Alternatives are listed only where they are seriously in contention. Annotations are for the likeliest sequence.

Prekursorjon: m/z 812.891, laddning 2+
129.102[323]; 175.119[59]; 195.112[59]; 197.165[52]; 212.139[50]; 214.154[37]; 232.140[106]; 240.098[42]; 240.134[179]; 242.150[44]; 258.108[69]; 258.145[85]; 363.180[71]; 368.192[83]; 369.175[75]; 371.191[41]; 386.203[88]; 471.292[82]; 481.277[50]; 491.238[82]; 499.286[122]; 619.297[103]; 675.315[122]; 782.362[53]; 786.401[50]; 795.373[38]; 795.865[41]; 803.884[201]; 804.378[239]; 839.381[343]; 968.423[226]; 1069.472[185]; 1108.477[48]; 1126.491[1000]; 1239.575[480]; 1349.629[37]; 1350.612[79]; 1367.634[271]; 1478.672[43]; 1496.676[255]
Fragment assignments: 175.119 = y1, 214.154 = int(QL-28), 232.140 = y2, 240.098 = int(EQ-18), 240.134 = b2-18, 242.150 = int(QL), 258.108 = int(EQ), 258.145 = b2, 363.180 = y3, 368.192 = b3-18, 369.175 = b3-17, 371.191 = int(EQL), 386.203 = b3, 471.292 = a4, 481.277 = b4-18, 491.238 = y4, 499.286 = b4, 619.297 = y5, 675.315 = y12-18^2, 782.362 = y6, 786.401 = b7, 803.884 = precursor-18^2, 804.378 = precursor-17^2, 839.381 = y7, 968.423 = y8, 1069.472 = y9, 1108.477 = y10-18, 1126.491 = y10, 1239.575 = y11, 1349.629 = y12-18, 1350.612 = y12-17, 1367.634 = y12, 1478.672 = y13-18, 1496.676 = y13
Top candidate: KEQLGTEGYQQMGR
Probability: 0.99
Mods: none
Elemental formula: C67H109N21O24S
Theoretical neutral mass: 1623.7675 Da
Explained intensity: 90%
Order not fixed by the main ion series: none

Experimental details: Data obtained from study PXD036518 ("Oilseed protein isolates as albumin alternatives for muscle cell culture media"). Sample details: organism: Brassica napus; material: rapeseed protein isolate; extract: alkaline extraction, acid precipitation, soluble at pH 7.2, ultrafiltration 3 kDa. The proteins were cleaved with trypsin. Run on Orbitrap Exploris 480, fragmented with HCD.